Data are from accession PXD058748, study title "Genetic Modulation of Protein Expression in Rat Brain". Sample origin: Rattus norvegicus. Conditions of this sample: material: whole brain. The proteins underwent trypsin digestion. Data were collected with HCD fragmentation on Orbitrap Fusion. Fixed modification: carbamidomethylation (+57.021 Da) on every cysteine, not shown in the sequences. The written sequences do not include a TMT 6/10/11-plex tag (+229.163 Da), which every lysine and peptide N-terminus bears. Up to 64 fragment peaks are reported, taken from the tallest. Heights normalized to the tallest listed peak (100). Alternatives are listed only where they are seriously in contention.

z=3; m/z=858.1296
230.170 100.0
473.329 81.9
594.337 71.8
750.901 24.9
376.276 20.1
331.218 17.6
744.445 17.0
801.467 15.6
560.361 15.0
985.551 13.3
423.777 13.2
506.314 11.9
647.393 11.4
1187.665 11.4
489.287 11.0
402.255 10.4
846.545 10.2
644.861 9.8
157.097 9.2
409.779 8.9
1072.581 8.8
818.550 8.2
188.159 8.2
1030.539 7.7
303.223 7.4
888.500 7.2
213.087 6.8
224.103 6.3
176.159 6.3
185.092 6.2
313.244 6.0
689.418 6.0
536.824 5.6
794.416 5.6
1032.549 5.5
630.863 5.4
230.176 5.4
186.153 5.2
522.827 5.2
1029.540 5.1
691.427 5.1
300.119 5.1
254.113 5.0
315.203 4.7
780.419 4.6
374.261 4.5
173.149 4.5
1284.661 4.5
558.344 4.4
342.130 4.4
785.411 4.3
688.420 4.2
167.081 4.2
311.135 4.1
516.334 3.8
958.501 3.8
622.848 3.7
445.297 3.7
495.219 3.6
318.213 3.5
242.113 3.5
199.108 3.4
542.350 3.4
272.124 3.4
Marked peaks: 376.276: y1+ +K, 473.329: y2+ +P, 560.361: y3+ +S, 647.393: y4+ +S, 744.445: y5+ +P, 801.467: y6+ +G, 888.500: y7+ +S, 985.551: y8+ +P, 1072.581: y9+ +S, 1284.661: y11+ +PD, 331.218: b1+ +T, 402.255: b2+ +A, 489.287: b3+ +S, 846.545: b4+ +K, 423.777: b4++, 536.824: b6++ +PE, 1187.665: b7+ +D, 594.337: b7++, 644.861: b8++ +T, 750.901: b10++ +PD, 794.416: b11++ +S, 542.350: y3-H2O+, 785.411: b11-H2O++, 303.223: a1+, 374.261: a2+, 818.550: a4+, 157.097: SP-CO internal, 167.081: SP-H2O internal, 185.092: SP internal, 199.108: TP internal, 213.087: PD internal, 224.103: PSG-H2O internal, 242.113: PSG internal, 254.113: SPS-H2O internal, 272.124: SPS internal, 300.119: PDS internal, 342.130: PED internal, 445.297: SK internal, 516.334: ASK internal, 230.170: tag ion
Peptide matches: {"TASKPEDTPDSPSGPSSPK": "99%"}
Modified residues: only the fixed ones; Formula: C102[13C]12H185N24[15N]3O39; Theoretical neutral mass: 2571.3637 Da; Error: +1.3 ppm; Intensity explained: 81%; Bond coverage: 16 of 18; Neutral mass: 2571.367 Da; Residues whose order the peaks leave open: P5-E6, P9-D10